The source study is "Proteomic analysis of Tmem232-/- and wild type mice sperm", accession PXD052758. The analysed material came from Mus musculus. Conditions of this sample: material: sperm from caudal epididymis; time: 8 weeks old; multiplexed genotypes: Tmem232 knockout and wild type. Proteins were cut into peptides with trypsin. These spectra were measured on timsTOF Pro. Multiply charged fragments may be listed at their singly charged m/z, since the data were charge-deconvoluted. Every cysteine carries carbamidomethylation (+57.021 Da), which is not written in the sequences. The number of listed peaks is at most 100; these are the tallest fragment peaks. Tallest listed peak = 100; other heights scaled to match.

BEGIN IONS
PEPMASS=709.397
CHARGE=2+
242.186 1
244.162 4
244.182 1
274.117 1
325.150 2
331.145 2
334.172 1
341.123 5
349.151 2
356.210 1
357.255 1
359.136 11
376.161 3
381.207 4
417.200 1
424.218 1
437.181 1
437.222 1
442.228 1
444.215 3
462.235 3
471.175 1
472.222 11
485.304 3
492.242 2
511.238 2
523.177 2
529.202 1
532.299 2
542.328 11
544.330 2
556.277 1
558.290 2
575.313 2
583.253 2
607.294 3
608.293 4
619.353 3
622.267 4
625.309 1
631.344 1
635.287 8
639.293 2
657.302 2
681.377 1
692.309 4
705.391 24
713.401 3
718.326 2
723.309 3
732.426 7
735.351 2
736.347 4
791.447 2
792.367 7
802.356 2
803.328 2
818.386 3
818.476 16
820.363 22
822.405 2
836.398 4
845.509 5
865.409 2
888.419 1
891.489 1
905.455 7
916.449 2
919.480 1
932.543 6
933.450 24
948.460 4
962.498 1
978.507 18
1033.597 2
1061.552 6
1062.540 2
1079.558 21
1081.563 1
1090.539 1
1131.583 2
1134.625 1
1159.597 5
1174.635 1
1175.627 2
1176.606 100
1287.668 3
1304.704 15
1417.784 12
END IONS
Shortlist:
1. LKPTCLYGQLPK (confident, 99%)
PTMs: only the fixed ones
Calculated monoisotopic mass: 1416.7799 Da
Matched intensity: 59%
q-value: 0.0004
Observed mass: 1416.779 Da
Termini: one end was not made by the enzyme
Residues whose order the peaks leave open: P11-K12
Peak assignments: 244.16 (y2 +PK), 485.30 (y4 +QL), 542.33 (y5 +G), 705.39 (y6 +Y), 818.48 (y7 +L), 978.51 (y8 +C), 1079.56 (y9 +T), 1176.61 (y10 +P), 1304.70 (y11 +K), 242.19 (b2 +LK), 713.40 (b6), 1061.55 (b9 +YGQ), 1174.64 (b10 +L), 1062.54 (y9-NH3), 1287.67 (y11-NH3), 916.45 (b8-NH3), 1417.78 (p), 349.15 (int(YGQ)), 359.14 (int(PTC)), 462.24 (int(LYGQ)), 472.22 (int(PTCL)), 635.29 (int(PTCLY)), 692.31 (int(PTCLYG))